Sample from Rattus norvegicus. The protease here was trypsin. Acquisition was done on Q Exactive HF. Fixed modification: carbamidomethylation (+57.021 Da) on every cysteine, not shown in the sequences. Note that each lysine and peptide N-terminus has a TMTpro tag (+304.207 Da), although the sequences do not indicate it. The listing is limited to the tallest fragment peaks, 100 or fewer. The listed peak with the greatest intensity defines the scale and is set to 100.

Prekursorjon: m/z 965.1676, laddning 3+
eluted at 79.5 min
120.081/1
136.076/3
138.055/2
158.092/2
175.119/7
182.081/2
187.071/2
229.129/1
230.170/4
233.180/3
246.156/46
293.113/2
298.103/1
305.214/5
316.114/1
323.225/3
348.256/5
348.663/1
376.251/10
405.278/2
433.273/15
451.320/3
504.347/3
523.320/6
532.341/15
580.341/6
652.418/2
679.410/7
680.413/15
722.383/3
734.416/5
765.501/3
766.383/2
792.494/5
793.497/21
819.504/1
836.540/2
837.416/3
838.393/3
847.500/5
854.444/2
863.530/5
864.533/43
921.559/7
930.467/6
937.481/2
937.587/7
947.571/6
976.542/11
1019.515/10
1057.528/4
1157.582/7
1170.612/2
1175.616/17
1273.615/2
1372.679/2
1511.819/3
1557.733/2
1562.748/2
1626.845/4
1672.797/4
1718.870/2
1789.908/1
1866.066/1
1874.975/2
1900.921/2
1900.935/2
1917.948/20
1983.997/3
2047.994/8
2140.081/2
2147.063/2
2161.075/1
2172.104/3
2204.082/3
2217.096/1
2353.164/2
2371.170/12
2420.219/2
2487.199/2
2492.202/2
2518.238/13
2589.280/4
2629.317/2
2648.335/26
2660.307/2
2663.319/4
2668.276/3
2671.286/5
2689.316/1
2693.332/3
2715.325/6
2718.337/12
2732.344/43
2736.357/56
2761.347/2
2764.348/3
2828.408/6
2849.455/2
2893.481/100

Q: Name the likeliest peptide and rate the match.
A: {"AFGPGLEPTGCIVDRPAEFTIDAR": "almost certain, 99%"}

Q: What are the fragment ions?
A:
- y1, 175.12
- y2, 246.16
- y6, 722.38
- y9, 1019.52
- y10, 1175.62
- y17, 1917.95
- y20, 2217.10
- y21^2, 1157.58
- y22, 2371.17
- y23, 2518.24
- b1, 376.25
- b2, 523.32
- b3, 580.34
- b5, 734.42
- b6, 847.50
- b7, 976.54
- b14, 1718.87
- b15, 1874.98
- b18, 2172.10
- b20, 2420.22
- b22, 2648.34
- y1-NH3, 158.09
- y2-NH3, 229.13
- y11-NH3, 1273.62
- y12-NH3, 1372.68
- y17-NH3, 1900.92
- y22-H2O, 2353.16
- a1, 348.26
- a6, 819.50
- parent, 2893.48
- immonium F, 120.08
- whole tag, 305.21

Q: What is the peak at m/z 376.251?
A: It is b1 at m/z 376.251: the first residue (A), charge 1+.

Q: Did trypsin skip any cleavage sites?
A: Zero missed sites.

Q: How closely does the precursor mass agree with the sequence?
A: The m/z should be 965.1661 in theory, so the error is +1.6 ppm.

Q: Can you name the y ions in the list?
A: y1, y2, y6, y9, y10, y17, y20, y21, y22 and y23.